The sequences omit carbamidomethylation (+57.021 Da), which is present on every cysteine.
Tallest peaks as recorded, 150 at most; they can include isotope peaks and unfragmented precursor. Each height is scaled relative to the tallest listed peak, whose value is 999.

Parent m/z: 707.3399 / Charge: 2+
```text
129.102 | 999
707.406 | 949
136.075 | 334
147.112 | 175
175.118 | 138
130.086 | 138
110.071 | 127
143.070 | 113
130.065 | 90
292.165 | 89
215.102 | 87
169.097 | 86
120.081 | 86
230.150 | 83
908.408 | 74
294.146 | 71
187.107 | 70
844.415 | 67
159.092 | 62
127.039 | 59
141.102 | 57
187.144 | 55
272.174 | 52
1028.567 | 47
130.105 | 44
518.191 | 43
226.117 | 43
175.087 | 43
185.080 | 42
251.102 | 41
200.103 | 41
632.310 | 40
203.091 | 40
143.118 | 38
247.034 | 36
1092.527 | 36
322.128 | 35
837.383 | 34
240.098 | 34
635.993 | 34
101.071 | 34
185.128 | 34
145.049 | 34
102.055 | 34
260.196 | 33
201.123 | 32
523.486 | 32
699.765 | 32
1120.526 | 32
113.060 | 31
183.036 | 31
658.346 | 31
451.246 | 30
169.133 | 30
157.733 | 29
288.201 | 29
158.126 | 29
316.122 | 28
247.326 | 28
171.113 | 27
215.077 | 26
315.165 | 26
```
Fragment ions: 147.112 = y1 +K, 294.146 = y2 +M[Oxidation], 837.383 = y6, 908.408 = y7 +A, 215.102 = b2 +VD, 1120.526 = b9, 129.102 = y1-H2O, 130.086 = y1-NH3, 230.150 = y2-CH4SO, 844.415 = y7-CH4SO, 187.107 = a2, 1092.527 = a9, 315.165 = int KAD, 102.055 = E immonium, 136.075 = Y immonium, 159.092 = W immonium, 130.105 = y1-H2O iso1
Call: VDYKADEWLM[Oxidation]K
Match confidence: low, 60%
Other contenders: VDYKAS[Formyl]EWLM[Oxidation]K [very low, 5%]

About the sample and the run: Sample source (organism): Mus musculus. The proteins had been digested by trypsin. The mass spectrometer used was Q Exactive HF, with HCD as the fragmentation method.